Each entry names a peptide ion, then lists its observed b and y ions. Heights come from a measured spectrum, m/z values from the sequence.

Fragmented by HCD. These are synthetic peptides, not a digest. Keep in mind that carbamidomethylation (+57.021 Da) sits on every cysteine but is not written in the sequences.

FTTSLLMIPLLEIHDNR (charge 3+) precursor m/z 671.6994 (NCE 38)
175.119/11% (y1)
249.123/17% (b2)
271.128/4% (y4++)
289.162/40% (y2)
327.670/2% (y5++)
392.191/1% (y6++)
404.189/10% (y3)
448.733/9% (y7++)
505.275/7% (y8++)
541.248/24% (y4)
553.801/31% (y9++)
610.343/3% (y10++)
654.332/27% (y5)
783.374/26% (y6)
896.458/31% (y7)
1009.543/13% (y8)
1106.595/100% (y9)
1219.679/8% (y10)
1350.720/4% (y11)

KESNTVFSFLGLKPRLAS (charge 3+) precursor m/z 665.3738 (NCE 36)
106.050/4% (y1)
177.087/1% (y2)
258.145/10% (b2)
272.166/1% (y5++)
280.637/1% (b5++)
330.172/7% (b6++)
336.214/8% (y6++)
345.177/4% (b3)
392.756/2% (y7++)
403.706/2% (b7++)
421.266/20% (y8++)
446.272/3% (y4)
447.222/5% (b8++)
459.220/3% (b4)
477.808/19% (y9++)
520.756/1% (b9++)
543.325/100% (y5)
551.343/9% (y10++)
560.267/12% (b5)
594.859/9% (y11++)
659.336/23% (b6)
668.393/19% (y12++)
671.420/41% (y6)
717.927/6% (y13++)
768.451/6% (y14++)
784.504/15% (y7)
806.404/9% (b7)
825.472/4% (y15++)
841.525/95% (y8)
868.988/16% (y16++)
893.436/15% (b8)
933.510/9% (y17++)
954.609/27% (y9)
1040.505/13% (b9)
1101.678/10% (y10)
1153.589/1% (b10)
1188.710/12% (y11)
1210.610/2% (b11)
1323.694/1% (b12)
1335.778/9% (y12)
1434.847/1% (y13)

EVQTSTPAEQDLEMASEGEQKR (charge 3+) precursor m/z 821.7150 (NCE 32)
175.119/29% (y1)
229.118/15% (b2)
431.272/13% (y3)
617.337/25% (y5)
746.379/14% (y6)
833.411/40% (y7)
904.448/53% (y8)
909.420/100% (y16++)
959.944/21% (y17++)
1035.489/44% (y9)
1053.984/16% (y19++)
1164.531/38% (y10)
1392.642/25% (y12)

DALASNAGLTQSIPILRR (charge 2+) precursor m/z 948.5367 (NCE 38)
175.119/91% (y1)
187.071/53% (b2)
300.155/100% (b3)
331.220/5% (y2)
371.193/31% (b4)
444.304/6% (y3)
458.225/9% (b5)
542.335/9% (y9++)
557.388/2% (y4)
572.267/4% (b6)
598.877/4% (y10++)
627.388/12% (y11++)
643.305/14% (b7)
654.441/31% (y5)
662.907/17% (y12++)
700.326/4% (b8)
719.928/9% (y13++)
763.444/17% (y14++)
767.525/5% (y6)
798.963/16% (y15++)
813.410/2% (b9)
854.557/7% (y7)
855.505/9% (y16++)
891.023/90% (y17++)
914.458/1% (b10)
982.616/5% (y8)
1083.663/8% (y9)
1196.747/3% (y10)
1253.769/9% (y11)
1324.806/3% (y12)

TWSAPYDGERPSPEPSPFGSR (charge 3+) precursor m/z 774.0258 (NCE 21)
175.119/1% (y1)
288.134/62% (b2)
374.193/1% (y7++)
375.166/12% (b3)
446.203/10% (b4)
487.241/1% (y9++)
543.256/1% (b5)
563.294/1% (y5)
579.283/2% (y11++)
582.259/1% (b10++)
657.333/2% (y12++)
674.302/1% (b12++)
747.378/3% (y7)
750.365/8% (y14++)
787.350/1% (b14++)
807.879/3% (y15++)
821.346/1% (b7)
889.411/3% (y16++)
937.937/96% (y17++)
973.456/20% (y18++)
973.474/20% (y9)
1016.972/100% (y19++)
1157.559/1% (y11)

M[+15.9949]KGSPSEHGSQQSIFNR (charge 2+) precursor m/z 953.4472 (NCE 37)
175.119/22% (y1)
276.138/15% (b2)
289.162/11% (y2)
333.159/5% (b3)
420.191/9% (b4)
436.230/27% (y3)
549.314/9% (y4)
587.292/24% (y10++)
636.346/20% (y5)
695.329/10% (y12++)
733.319/2% (b7)
735.836/3% (b14++)
743.855/51% (y13++)
764.405/15% (y6)
787.371/11% (y14++)
815.882/17% (y15++)
870.377/6% (b8)
879.930/26% (y16++)
892.464/16% (y7)
979.496/27% (y8)
1036.517/100% (y9)
1173.576/66% (y10)
1302.619/15% (y11)
1389.651/17% (y12)
1486.703/56% (y13)
1573.735/10% (y14)
1630.757/20% (y15)

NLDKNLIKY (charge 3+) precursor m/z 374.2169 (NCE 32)
182.081/37% (y1)
212.134/1% (y3++)
228.134/18% (b2)
268.676/3% (y4++)
293.153/20% (b5++)
310.176/100% (y2)
343.161/2% (b3)
389.745/5% (y6++)
423.260/31% (y3)
447.258/11% (y7++)
471.256/15% (b4)
536.344/5% (y4)
585.299/4% (b5)
650.387/8% (y5)
893.509/2% (y7)

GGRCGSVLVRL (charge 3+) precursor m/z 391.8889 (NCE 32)
132.102/27% (y1)
288.121/5% (b6++)
288.203/8% (y2)
387.271/80% (y3)
431.182/7% (b4)
500.355/100% (y4)
530.308/8% (y9++)
575.235/40% (b6)
599.424/15% (y5)
674.304/14% (b7)

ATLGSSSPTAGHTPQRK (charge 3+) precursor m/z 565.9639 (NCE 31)
147.113/3% (y1)
173.092/16% (b2)
303.214/1% (y2)
343.198/2% (b4)
412.230/2% (y7++)
447.749/1% (y8++)
498.273/1% (y9++)
517.262/1% (b6)
528.325/15% (y4)
534.259/2% (b12++)
546.799/28% (y10++)
590.315/13% (y11++)
604.294/1% (b7)
629.373/6% (y5)
633.310/2% (b14++)
633.831/18% (y12++)
677.347/28% (y13++)
697.339/15% (b15++)
705.858/100% (y14++)
762.400/40% (y15++)
766.432/3% (y6)
812.924/1% (y16++)
823.453/8% (y7)
894.490/4% (y8)
995.538/2% (y9)
1092.591/8% (y10)
1179.623/1% (y11)

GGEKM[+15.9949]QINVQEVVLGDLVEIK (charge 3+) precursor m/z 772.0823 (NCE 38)
115.050/4% (b2)
147.113/49% (y1)
244.093/19% (b3)
260.197/52% (y2)
324.145/4% (b6++)
372.188/16% (b4)
380.687/4% (b7++)
389.239/42% (y3)
437.708/26% (b8++)
487.242/33% (b9++)
488.308/30% (y4)
519.223/15% (b5)
601.392/38% (y5)
615.793/26% (b11++)
647.282/40% (b6)
716.419/14% (y6)
760.366/51% (b7)
773.440/100% (y7)
874.409/38% (b8)
886.524/72% (y8)
973.477/32% (b9)
985.593/44% (y9)
1084.661/12% (y10)
1101.536/5% (b10)
1213.704/13% (y11)
1230.578/5% (b11)

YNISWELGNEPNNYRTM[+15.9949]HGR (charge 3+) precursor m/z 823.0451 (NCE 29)
278.114/100% (b2)
391.198/17% (b3)
478.230/5% (b4)
631.296/19% (y10++)
664.309/5% (b5)
752.839/8% (y12++)
781.350/55% (y13++)
793.352/4% (b6)
837.892/50% (y14++)
902.413/57% (y15++)
963.457/31% (b8)
995.453/41% (y16++)
1038.969/91% (y17++)
1095.511/25% (y18++)

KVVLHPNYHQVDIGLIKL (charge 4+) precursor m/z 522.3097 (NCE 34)
132.102/25% (y1)
187.144/1% (y3++)
228.171/4% (b2)
243.686/1% (y4++)
260.197/100% (y2)
289.195/13% (b5++)
327.239/5% (b3)
328.739/3% (y6++)
363.538/18% (b9+++)
373.281/18% (y3)
394.742/2% (b7++)
406.224/36% (b10+++)
439.247/5% (b11+++)
440.323/15% (b4)
476.274/3% (b8++)
477.589/38% (b12+++)
486.365/4% (y4)
499.816/1% (y9++)
503.952/13% (y13+++)
515.284/3% (b13+++)
534.291/16% (b14+++)
543.386/34% (y5)
544.804/33% (b9++)
549.639/4% (y14+++)
568.345/1% (y10++)
571.986/1% (b15+++)
577.382/26% (b5)
587.333/2% (y15+++)
608.833/19% (b10++)
620.356/5% (y16+++)
653.379/7% (y17+++)
656.471/11% (y6)
658.367/8% (b11++)
706.898/3% (y12++)
715.881/26% (b12++)
755.425/11% (y13++)
771.497/17% (y7)
800.933/46% (b14++)
823.954/2% (y14++)
857.475/14% (b15++)
870.566/6% (y8)
880.496/2% (y15++)
914.017/1% (b16++)
951.541/4% (b8)
998.624/1% (y9)
1088.600/2% (b9)